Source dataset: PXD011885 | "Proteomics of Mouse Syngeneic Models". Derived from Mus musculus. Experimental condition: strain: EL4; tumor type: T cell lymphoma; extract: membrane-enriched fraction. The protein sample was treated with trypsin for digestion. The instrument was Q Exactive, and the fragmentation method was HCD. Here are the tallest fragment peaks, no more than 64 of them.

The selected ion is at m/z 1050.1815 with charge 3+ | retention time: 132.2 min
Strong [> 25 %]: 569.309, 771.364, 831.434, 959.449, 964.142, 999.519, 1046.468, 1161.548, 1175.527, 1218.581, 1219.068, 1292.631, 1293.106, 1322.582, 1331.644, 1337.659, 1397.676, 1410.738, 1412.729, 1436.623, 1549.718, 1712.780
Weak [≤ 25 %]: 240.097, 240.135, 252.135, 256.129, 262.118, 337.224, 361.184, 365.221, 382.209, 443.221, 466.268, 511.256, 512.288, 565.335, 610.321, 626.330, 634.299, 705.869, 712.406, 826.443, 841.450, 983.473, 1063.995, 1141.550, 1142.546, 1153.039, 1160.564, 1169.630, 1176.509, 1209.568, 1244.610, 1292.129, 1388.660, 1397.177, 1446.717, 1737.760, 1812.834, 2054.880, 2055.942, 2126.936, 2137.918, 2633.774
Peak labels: 361.184 y3 | 634.299 y5 | 771.364 y6 | 959.449 y8 | 1046.468 y9 | 1175.527 y10 | 1322.582 y11 | 1436.623 y12 | 1549.718 y13 | 1712.780 y14 | 1161.548 y20++ | 1218.581 y21++ | 1397.177 y24++ | 964.142 y25+++ | 565.335 b6 | 712.406 b7 | 826.443 b8 | 1337.659 b24++ | 1153.039 y20-NH3++ | 1209.568 y21-H2O++ | 1388.660 y24-NH3++ | 240.135 b3-H2O | 252.135 internal GPP | 256.129 internal TGP | 262.118 internal FN | 365.221 internal GPPI | 382.209 internal NPVA | 511.256 internal PVANE | 569.309 internal PPIFN | 610.321 internal PVANEV | 1397.676 y24++ M+1
Call: VTGPPIFNPVANEVYLNFESSTHC(cam)LADR with an M+1 precursor, medium, 80%; VTGPPIFNPVAN(deam)EVYLNFESSTHC(cam)LADR, very low, 10%
The extra dalton could be deamidation or an isotope peak.
From protein: Cation-independent mannose-6-phosphate receptor (Igf2r, Q07113)
Protein positions: 1720-1747
Species: Mus musculus
Observed mass: 3147.523 Da (M+1 peak)